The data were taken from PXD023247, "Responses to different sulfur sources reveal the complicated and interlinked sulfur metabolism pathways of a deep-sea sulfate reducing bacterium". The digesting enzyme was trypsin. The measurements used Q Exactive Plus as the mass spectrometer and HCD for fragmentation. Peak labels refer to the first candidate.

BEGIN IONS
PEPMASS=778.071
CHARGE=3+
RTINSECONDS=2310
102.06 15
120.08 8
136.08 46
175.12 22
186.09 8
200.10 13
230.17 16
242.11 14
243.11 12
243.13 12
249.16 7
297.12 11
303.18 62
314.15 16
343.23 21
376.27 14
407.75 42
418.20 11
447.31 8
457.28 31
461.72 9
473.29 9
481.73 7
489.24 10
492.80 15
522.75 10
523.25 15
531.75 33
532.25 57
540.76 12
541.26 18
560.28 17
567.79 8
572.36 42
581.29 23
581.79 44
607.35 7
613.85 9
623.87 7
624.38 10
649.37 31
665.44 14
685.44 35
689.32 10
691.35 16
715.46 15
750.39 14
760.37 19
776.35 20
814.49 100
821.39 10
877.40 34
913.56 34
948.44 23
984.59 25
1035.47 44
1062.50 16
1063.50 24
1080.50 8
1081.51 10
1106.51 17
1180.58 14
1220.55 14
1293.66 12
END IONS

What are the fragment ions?
y1 +R 175.12
y3 +GA 303.18
y4 +D 418.20
y5 +A 489.24
y6 +A 560.28
y7 +E 689.32
y8 +S 776.35
y9 +T 877.40
y10 +A 948.44
y11 +S 1035.47
y12 +A 1106.51
y13 +N 1220.55
b3 +[TMT6plex]-AAT 473.29
b4 +V 572.36
b5 +L 685.44
b6 +E 814.49
b7 +V 913.56
b8 +A 984.59
int NA 186.09
int AQ 200.10
int QN 243.11
int LE 243.13
int AQN 314.15
imm E 102.06
cleaved tag 230.17

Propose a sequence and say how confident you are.
[TMT6plex]-AATVLEVAQNASATSEAADGAR
Chance of being right: 0.99

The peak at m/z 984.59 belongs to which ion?
m/z: 984.59 | Ion: b8 | Description: the first 8 residues (AATVLEVA), charge 1+

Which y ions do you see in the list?
y1, y3, y4, y5, y6, y7, y8, y9, y10, y11, y12 and y13.